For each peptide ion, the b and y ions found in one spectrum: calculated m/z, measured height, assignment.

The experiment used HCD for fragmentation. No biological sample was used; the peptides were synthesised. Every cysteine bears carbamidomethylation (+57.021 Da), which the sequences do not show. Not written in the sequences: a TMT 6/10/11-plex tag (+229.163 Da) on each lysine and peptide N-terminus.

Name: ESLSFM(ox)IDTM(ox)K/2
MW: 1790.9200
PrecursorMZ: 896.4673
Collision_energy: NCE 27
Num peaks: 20
359.213 65 b1
376.276 36 y1
446.245 35 b2
523.311 12 y2
559.329 50 b3
624.359 100 y3
646.361 39 b4
717.365 4 y10++
739.386 25 y4
793.429 32 b5
852.470 19 y5
940.465 19 b6
999.505 9 y6
1053.549 11 b7
1146.574 7 y7
1168.576 42 b8
1233.606 12 y8
1269.623 6 b9
1416.659 5 b10
1433.722 8 y10

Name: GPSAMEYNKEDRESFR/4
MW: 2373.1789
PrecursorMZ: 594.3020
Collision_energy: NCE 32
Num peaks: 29
175.119 27 y1
287.192 7 b1
322.187 2 y2
347.685 72 y5++
405.199 100 y6++
409.219 10 y3
432.568 3 y8+++
470.583 4 y9+++
471.276 12 b3
524.937 79 y10+++
538.262 11 y4
542.314 55 b4
567.951 4 y11+++
611.631 6 y12+++
612.982 10 b12+++
635.310 4 y13+++
655.996 11 b13+++
673.354 25 b5
685.007 11 b14+++
694.363 2 y5
696.672 29 y15+++
705.370 6 y9++
734.030 41 b15+++
783.405 65 b10++
786.902 8 y10++
802.397 41 b6
840.919 44 b11++
851.423 9 y11++
916.944 5 y12++

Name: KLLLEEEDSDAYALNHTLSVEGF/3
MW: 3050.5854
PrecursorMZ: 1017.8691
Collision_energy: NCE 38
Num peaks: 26
166.086 15 y1
223.108 6 y2
294.218 10 b1++
350.760 24 b2++
407.302 45 b3++
463.844 24 b4++
528.365 37 b5++
587.428 13 b1
592.886 26 b6++
657.408 16 b7++
700.512 8 b2
714.921 44 b8++
758.437 12 b9++
813.596 8 b3
815.951 100 b10++
851.469 79 b11++
926.680 6 b4
933.001 24 b12++
968.519 25 b13++
1025.061 4 b14++
1055.723 6 b5
1082.083 4 b15++
1184.766 3 b6
1313.808 2 b7
1428.835 2 b8
1630.894 2 b10

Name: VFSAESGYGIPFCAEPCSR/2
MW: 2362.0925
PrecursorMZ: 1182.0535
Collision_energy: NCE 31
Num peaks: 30
175.119 5 y1
262.151 2 y2
329.239 26 b1
476.307 16 b2
519.234 44 y4
563.339 13 b3
634.376 12 b4
648.277 5 y5
719.314 6 y6
763.419 25 b5
850.451 13 b6
879.345 7 y7
907.472 13 b7
1026.413 4 y8
1070.536 20 b8
1123.466 100 y9
1127.557 44 b9
1236.550 7 y10
1240.641 73 b10
1293.571 21 y11
1456.635 8 y12
1484.762 3 b12
1513.656 13 y13
1600.688 21 y14
1644.793 2 b13
1715.830 2 b14
1729.731 10 y15
1800.768 8 y16
1844.873 9 b15
1887.800 10 y17

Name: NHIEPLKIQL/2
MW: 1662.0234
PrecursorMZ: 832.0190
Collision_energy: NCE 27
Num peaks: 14
344.213 34 b1
481.272 42 b2
594.356 49 b3
645.900 57 b7++
660.416 14 y9++
702.442 86 b8++
723.399 78 b4
730.502 9 y4
766.472 100 b9++
933.536 7 b6
940.639 74 y6
1069.682 42 y7
1182.766 20 y8
1319.825 13 y9

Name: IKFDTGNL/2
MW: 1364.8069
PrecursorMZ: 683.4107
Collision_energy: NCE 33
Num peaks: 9
246.145 2 y2
343.254 8 b1
481.807 100 b4++
532.331 10 b5++
560.842 10 b6++
617.863 34 b7++
700.512 2 b2
962.608 2 b4
1023.567 3 y7

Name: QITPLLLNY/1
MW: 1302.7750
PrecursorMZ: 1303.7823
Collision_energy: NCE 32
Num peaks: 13
296.124 2 y2
358.229 42 b1
409.208 1 y3
471.313 52 b2
522.292 1 y4
572.361 100 b3
669.413 3 b4
732.429 10 y6
782.497 58 b5
833.477 2 y7
895.581 55 b6
1008.665 24 b7
1122.708 9 b8